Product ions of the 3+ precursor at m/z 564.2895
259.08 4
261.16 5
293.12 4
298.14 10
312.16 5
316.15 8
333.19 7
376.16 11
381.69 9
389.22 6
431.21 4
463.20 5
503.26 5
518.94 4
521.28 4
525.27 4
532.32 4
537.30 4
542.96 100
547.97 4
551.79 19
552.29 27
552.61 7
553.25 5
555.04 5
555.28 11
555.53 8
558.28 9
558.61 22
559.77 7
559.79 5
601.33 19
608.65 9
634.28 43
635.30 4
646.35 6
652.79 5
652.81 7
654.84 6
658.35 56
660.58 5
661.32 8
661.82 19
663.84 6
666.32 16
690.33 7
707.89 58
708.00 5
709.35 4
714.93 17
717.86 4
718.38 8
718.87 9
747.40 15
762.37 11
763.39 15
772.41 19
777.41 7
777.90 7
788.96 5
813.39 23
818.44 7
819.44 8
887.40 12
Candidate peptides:
1. M[Oxidation]EVNVLNIKGEDTGR: high, 90%
Modifications: oxidation on M1; Molecular formula: C69H119N21O26S; Theoretical neutral mass: 1689.8356 Da; Precursor mass error: +6.5 ppm; Share of listed intensity explained: 49%; Cleavages seen: 7 of 14; Precursor neutral mass: 1689.847 Da
Fragment assignments:
259.08 4 b2-H2O
261.16 5 ?
293.12 4 ?
298.14 10 ?
312.16 5 ?
316.15 8 ?
333.19 7 ?
376.16 11 b3
381.69 9 y7^2
389.22 6 ?
431.21 4 ?
463.20 5 ?
503.26 5 ?
518.94 4 ?
521.28 4 ?
525.27 4 b5-CH4SO
532.32 4 ?
537.30 4 ?
542.96 100 precursor-CH4SO^3
547.97 4 ?
551.79 19 y10^2
552.29 27 ?
552.61 7 ?
553.25 5 ?
555.04 5 ?
555.28 11 ?
555.53 8 ?
558.28 9 precursor-H2O^3
558.61 22 precursor-NH3^3
559.77 7 ?
559.79 5 ?
601.33 19 y11^2
608.65 9 ?
634.28 43 y6
635.30 4 ?
646.35 6 ?
652.79 5 ?
652.81 7 ?
654.84 6 ?
658.35 56 y12^2
660.58 5 ?
661.32 8 ?
661.82 19 ?
663.84 6 ?
666.32 16 ?
690.33 7 ?
707.89 58 y13^2
708.00 5 ?
709.35 4 ?
714.93 17 ?
717.86 4 ?
718.38 8 ?
718.87 9 ?
747.40 15 ?
762.37 11 y7
763.39 15 ?
772.41 19 y14^2
777.41 7 ?
777.90 7 ?
788.96 5 ?
813.39 23 ?
818.44 7 ?
819.44 8 ?
887.40 12 ?

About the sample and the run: The digesting enzyme was trypsin. Instrument used: timsTOF Pro.